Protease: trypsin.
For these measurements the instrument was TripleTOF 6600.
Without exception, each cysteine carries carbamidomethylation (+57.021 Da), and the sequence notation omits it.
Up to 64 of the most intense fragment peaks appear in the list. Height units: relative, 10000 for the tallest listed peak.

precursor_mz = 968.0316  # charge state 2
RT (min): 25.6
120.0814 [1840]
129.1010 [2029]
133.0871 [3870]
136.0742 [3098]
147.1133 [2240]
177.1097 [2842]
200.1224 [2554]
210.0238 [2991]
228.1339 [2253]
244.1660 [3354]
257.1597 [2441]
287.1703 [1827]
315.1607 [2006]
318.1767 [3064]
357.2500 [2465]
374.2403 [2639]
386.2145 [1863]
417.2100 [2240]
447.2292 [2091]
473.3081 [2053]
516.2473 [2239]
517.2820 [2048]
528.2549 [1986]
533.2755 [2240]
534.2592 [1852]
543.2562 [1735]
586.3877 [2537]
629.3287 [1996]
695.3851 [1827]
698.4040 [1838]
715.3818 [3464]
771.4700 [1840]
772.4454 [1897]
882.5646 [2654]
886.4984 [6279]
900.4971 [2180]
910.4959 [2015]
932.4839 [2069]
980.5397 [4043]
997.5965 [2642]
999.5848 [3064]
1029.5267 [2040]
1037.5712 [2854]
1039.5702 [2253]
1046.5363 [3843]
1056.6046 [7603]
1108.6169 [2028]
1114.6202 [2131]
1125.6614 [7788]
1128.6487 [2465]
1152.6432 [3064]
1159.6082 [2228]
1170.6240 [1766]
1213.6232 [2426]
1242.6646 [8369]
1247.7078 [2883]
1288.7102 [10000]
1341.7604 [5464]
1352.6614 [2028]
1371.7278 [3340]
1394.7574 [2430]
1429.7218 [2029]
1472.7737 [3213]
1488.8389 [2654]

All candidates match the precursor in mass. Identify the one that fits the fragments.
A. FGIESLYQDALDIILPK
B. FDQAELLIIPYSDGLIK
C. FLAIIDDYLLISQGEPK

A, that is, FGIESLYQDALDIILPK.

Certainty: 99%
Peak labels: y1 (147.1133); y2 (244.1660); y3 (357.2500); y8 (882.5646); y9 (997.5965); y10 (1125.6614); y11 (1288.7102); y13 (1488.8389); b3 (318.1767); b4 (447.2292); b5 (534.2592); b12 (1352.6614); y1-H2O (129.1010); y10-NH3 (1108.6169); b5-H2O (516.2473); b6-H2O (629.3287); F immonium (120.0814); Y immonium (136.0742)
Apparently also in the isolation window: TGGVAFSNLQALAQAMVDAGIDGQIVVQK (3+, m/z 967.84): y3 (374.2403); y4 (473.3081); b6 (533.2755); y7 (771.4700); y8 (886.4984); y9 (999.5848); b11 (1046.5363); y10 (1056.6046); b12 (1159.6082); y14 (1472.7737)